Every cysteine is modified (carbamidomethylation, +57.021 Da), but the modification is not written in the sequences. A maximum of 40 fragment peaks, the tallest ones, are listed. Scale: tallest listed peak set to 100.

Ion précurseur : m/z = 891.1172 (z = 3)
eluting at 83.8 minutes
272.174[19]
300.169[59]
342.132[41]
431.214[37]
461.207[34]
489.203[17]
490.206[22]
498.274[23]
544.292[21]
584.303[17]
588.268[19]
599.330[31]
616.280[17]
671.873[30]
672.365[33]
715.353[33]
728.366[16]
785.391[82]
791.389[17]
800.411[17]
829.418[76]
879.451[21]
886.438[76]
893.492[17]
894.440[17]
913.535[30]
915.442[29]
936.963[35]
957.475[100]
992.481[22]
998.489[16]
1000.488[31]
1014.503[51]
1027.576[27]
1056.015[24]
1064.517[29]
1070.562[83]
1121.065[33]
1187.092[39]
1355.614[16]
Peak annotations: 498.274: y4, 599.330: y5 +T, 728.366: y6 +E, 785.391: y7 +G, 886.438: y8 +T, 957.475: y9 +A, 1070.562: y10 +I, 829.418: y15²⁺, 1000.488: y18²⁺ +QDV, 1064.517: y19²⁺ +Q, 1121.065: y20²⁺ +L, 791.389: y21³⁺ +M, 300.169: b2 +WL, 431.214: b3 +M, 544.292: b4 +L, 672.365: b5 +Q, 800.411: b6 +Q, 915.442: b7 +D, 1014.503: b8 +V, 1355.614: b11 +PED, 1056.015: y19-NH3²⁺, 272.174: a2, 342.132: int PED, 588.268: int PEDFV
Sequence: WLMLQQDVPEDFVIATGETHSVR
Confidence in the match: 99%
Other possibilities: none found
Chemical formula: C119H183N31O37S
Theoretical neutral mass: 2670.3112 Da
Precursor mass error: +7.0 ppm
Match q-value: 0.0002
Cleavage: one end was not made by the enzyme

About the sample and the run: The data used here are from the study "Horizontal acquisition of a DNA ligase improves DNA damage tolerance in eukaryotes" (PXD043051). The sample was taken from Adineta vaga. Sample details: material: whole animal soluble protein extract. Enzyme: trypsin. The spectra were recorded on timsTOF Pro.